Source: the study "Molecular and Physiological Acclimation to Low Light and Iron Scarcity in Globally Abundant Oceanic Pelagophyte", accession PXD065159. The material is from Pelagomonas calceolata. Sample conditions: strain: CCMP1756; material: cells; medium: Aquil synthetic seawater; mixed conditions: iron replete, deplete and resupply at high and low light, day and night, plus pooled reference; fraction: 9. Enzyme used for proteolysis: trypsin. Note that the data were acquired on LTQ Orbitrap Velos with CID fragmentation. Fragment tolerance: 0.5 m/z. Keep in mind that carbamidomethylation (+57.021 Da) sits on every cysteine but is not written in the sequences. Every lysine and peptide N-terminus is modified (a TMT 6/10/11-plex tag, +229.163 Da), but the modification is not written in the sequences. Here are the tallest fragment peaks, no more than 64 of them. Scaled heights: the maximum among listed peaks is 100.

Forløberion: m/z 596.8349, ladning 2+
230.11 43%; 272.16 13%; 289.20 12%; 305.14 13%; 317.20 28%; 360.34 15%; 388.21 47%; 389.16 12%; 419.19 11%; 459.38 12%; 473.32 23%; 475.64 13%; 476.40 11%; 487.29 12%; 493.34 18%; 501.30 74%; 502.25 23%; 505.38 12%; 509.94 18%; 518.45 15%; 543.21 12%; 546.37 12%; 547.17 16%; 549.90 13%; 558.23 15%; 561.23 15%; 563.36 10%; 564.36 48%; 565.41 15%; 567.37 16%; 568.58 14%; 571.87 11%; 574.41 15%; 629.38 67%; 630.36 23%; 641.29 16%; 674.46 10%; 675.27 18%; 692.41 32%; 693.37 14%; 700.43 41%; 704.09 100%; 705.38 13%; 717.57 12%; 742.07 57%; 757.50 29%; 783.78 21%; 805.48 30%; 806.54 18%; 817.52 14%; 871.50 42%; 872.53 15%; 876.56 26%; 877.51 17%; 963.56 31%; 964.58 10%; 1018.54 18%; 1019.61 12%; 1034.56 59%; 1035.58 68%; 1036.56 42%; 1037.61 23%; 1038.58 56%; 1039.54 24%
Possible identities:
  SAIQAGNFR, 99%
Elemental formula: C49[13C]4H86N15[15N]O15
Theoretical neutral mass: 1191.6563 Da
Matched intensity: 45%
Cleavages seen: 8 of 8
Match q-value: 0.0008
Protein match: Uncharacterized protein (PECAL_1P07050, A0A8J2S452)
Protein positions: 168-176
Protein's organism: Pelagomonas calceolata
Stretches of unproven order: none
Peak assignments:
230.11 43% "?"; 272.16 13% "?"; 289.20 12% "a1"; 305.14 13% "y2-NH3"; 317.20 28% "b1"; 360.34 15% "a2"; 388.21 47% "b2"; 389.16 12% "b2 isotope"; 419.19 11% "y3-NH3"; 459.38 12% "?"; 473.32 23% "a3"; 475.64 13% "?"; 476.40 11% "?"; 487.29 12% "?"; 493.34 18% "y4"; 501.30 74% "b3"; 502.25 23% "b3 isotope"; 505.38 12% "?"; 509.94 18% "?"; 518.45 15% "?"; 543.21 12% "?"; 546.37 12% "?"; 547.17 16% "?"; 549.90 13% "?"; 558.23 15% "?"; 561.23 15% "?"; 563.36 10% "?"; 564.36 48% "y5"; 565.41 15% "y5 isotope"; 567.37 16% "?"; 568.58 14% "?"; 571.87 11% "?"; 574.41 15% "?"; 629.38 67% "b4"; 630.36 23% "b4 isotope"; 641.29 16% "?"; 674.46 10% "?"; 675.27 18% "?"; 692.41 32% "y6"; 693.37 14% "y6 isotope"; 700.43 41% "b5"; 704.09 100% "?"; 705.38 13% "?"; 717.57 12% "?"; 742.07 57% "?"; 757.50 29% "b6"; 783.78 21% "?"; 805.48 30% "y7"; 806.54 18% "y7 isotope"; 817.52 14% "?"; 871.50 42% "b7"; 872.53 15% "b7 isotope"; 876.56 26% "y8"; 877.51 17% "y8 isotope"; 963.56 31% "?"; 964.58 10% "?"; 1018.54 18% "b8"; 1019.61 12% "b8 isotope"; 1034.56 59% "?"; 1035.58 68% "?"; 1036.56 42% "?"; 1037.61 23% "?"; 1038.58 56% "?"; 1039.54 24% "?"